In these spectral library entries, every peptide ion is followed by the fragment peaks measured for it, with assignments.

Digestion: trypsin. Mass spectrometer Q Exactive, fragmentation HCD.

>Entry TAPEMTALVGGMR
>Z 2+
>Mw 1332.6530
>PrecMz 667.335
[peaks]
(120.080 157)
(129.065 68)
(129.102 132)
(130.065 98)
(136.075 110)
(141.102 92)
(145.097 163) a2
(147.112 125)
(157.134 77)
(159.091 322)
(167.055 131)
(169.097 138)
(171.076 74)
(173.092 87) b2
(173.128 108)
(175.119 139) y1
(181.096 73)
(185.128 66)
(187.144 235)
(188.103 141)
(198.087 106)
(199.071 66)
(199.107 405)
(199.180 65)
(215.139 240)
(216.098 283)
(225.042 92)
(225.098 118)
(227.102 811)
(239.094 142)
(270.146 67) b3
(285.009 129)
(299.061 74)
(328.221 68)
(355.070 160)
(358.142 182) internal PEM
(359.028 999)
(390.198 168)
(420.202 279) y4
(429.088 82)
(503.284 70)
(514.299 164)
(519.271 275) y5
(572.281 131) y11-H2O^2
(581.287 252) y11^2
(615.327 67) y6-NH3
(632.356 285) y6
(703.393 365) y7
(727.405 65)
(786.412 86)
(787.400 94)
(804.440 594) y8
(874.472 101)
(881.380 143)
(894.408 65)
(935.478 725) y9
(952.421 194)
(987.550 103)
(1046.507 81) y10-H2O
(1064.522 398) y10
(1116.587 68)
(1117.608 72)
(1161.578 301) y11
(1166.545 116)
Estimated probability: 0.99

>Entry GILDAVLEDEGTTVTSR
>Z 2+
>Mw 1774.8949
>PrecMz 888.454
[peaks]
(120.081 89)
(143.118 265) a2
(171.113 208) b2
(175.119 140) y1
(187.071 68) internal DA
(197.128 41)
(199.180 38)
(225.159 44)
(229.118 118) internal LD
(242.150 41)
(244.092 84)
(262.150 79) y2
(284.196 103) b3
(286.140 113) internal DAV
(300.155 184) internal LDA
(329.182 81)
(333.156 81)
(341.218 39)
(342.203 45) internal ILD
(343.160 87)
(353.217 86)
(357.177 244)
(358.175 46)
(363.198 187) y3
(368.217 47)
(371.227 57) a4
(381.214 42) b4-H2O
(399.223 163) b4
(413.239 40) internal ILDA
(425.239 47)
(428.250 43)
(442.267 95) a5
(453.271 76)
(456.245 164)
(462.266 67) y4
(467.286 70)
(470.261 175) b5
(480.282 45)
(524.306 61)
(541.336 91) a6
(551.317 49) b6-H2O
(563.313 87) y5
(569.330 134) b6
(611.292 91)
(664.362 61) y6
(721.383 306) y7
(823.372 94)
(832.414 46) y8-H2O
(850.424 345) y8
(960.558 90)
(965.453 447) y9
(1076.489 92) y10-H2O
(1094.494 638) y10
(1110.531 39)
(1189.571 64) y11-H2O
(1197.555 116)
(1207.580 999) y11
(1288.626 39) y12-H2O
(1296.628 51) b13-H2O
(1306.646 332) y12
(1377.683 142) y13
(1378.669 70)
(1443.691 38)
(1492.710 131) y14
Estimated probability: 0.99